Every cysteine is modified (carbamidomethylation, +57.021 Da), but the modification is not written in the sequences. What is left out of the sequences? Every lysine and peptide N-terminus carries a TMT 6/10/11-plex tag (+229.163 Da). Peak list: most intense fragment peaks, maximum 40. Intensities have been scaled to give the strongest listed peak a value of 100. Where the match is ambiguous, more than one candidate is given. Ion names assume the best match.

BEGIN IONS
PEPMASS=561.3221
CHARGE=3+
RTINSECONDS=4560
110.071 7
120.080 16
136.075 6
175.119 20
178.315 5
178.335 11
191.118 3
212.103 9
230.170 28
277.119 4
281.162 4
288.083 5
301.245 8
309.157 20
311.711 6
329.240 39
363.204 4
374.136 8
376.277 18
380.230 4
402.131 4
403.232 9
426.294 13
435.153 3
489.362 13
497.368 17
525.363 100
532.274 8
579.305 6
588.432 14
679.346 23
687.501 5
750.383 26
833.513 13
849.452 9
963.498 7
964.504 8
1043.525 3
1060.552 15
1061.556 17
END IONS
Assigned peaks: y1 +R (175.119), y3 +LD (403.232), y4 +E (532.274), y5 +F (679.346), y6 +A (750.383), y7 +V (849.452), y8 +N (963.498), y9 +P (1060.552), y10²⁺ +P (579.305), b1 +V (329.240), b2 +P (426.294), b3 +V (525.363), b6 +PPN (833.513), y9-NH3 (1043.525), a1 (301.245), a3 (497.368), internal PN (212.103), internal FE (277.119), internal PPN (309.157), Imm-F (120.080), intact tag (230.170), y8 M+1 (964.504), y9 M+1 (1061.556)
Shortlist:
#1 VPVPPNVAFELDR (secure, 99%)
Formula: C75[13C]4H125N18[15N]O21
Calculated mass: 1680.9402 Da
Intensity explained: 78%
Backbone bonds with an ion: 11 of 12
From protein: Rho guanine nucleotide exchange factor 1 (ARHGEF1, Q92888)
Residues: 112-124
Species: Homo sapiens

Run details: The material is from Homo sapiens. The study tests whether reduced nicotinamide mononucleotide (NMNH) raises NAD+ and NADH more strongly than NMN and how it affects glycolysis, the TCA cycle and cell growth. Proteomics of human cultured cells treated with NMNH or control used TMT sixplex labelling, so each run holds a mix of conditions, apparently split into HPLC fractions. Sample details: material: cultured cells. Peptides were produced with trypsin as the protease. Acquired on Orbitrap Fusion Lumos with HCD.